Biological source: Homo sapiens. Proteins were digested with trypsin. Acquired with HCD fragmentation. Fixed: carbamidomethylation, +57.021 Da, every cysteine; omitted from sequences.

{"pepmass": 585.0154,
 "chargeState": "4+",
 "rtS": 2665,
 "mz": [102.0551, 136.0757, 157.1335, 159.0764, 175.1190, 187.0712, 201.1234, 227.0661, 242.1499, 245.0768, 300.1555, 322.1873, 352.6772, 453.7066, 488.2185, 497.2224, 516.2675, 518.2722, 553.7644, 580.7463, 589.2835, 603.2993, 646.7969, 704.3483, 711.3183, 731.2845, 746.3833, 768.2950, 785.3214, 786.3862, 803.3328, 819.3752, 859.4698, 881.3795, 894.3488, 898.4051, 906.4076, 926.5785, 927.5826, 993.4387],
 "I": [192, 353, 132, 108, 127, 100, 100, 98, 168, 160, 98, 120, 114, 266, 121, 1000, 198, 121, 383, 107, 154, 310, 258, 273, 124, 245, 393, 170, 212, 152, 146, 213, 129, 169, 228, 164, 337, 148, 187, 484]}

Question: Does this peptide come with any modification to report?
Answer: Yes, this peptide carries carbamylation on the N-terminus.

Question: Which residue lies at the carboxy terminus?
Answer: Residue: arginine (R).

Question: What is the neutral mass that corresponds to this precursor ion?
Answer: 2336.032 Da; that is (m/z − 1.00728) times 4.

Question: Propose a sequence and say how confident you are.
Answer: [+43.0058]-EDYHKSLEDALSSDTSGHFR
Match probability: 0.95

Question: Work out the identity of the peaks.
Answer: 497.2224 -> y9²⁺, 993.4387 -> y9, 553.7644 -> y10²⁺, 136.0757 -> imm Y, 906.4076 -> y8, 603.2993 -> y5, 704.3483 -> y6, 453.7066 -> y8²⁺, 646.7969 -> y12²⁺, 819.3752 -> y7, 785.3214 -> b6-H2O, 516.2675 -> y4, 102.0551 -> imm E, 898.4051 -> b7-H2O, 245.0768 -> ED internal, 589.2835 -> y11²⁺, 803.3328 -> b6, 175.1190 -> y1, 711.3183 -> y13²⁺, 488.2185 -> y9-H2O²⁺, 322.1873 -> y2, 352.6772 -> y6²⁺, 159.0764 -> DA-CO internal, 580.7463 -> b9²⁺, 187.0712 -> DA internal, 201.1234 -> SL internal, 300.1555 -> DAL internal, 227.0661 -> ED-H2O internal

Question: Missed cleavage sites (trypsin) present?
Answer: Yes: after K5 (1 in all).

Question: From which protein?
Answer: Annexin A6 (ANXA6, P08133), residues 479 to 498.

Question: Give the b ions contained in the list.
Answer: b6 and b9.

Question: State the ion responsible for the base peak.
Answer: The signal at m/z 497.2224 corresponds to y9²⁺, namely the last 9 residues (SSDTSGHFR), charge 2+.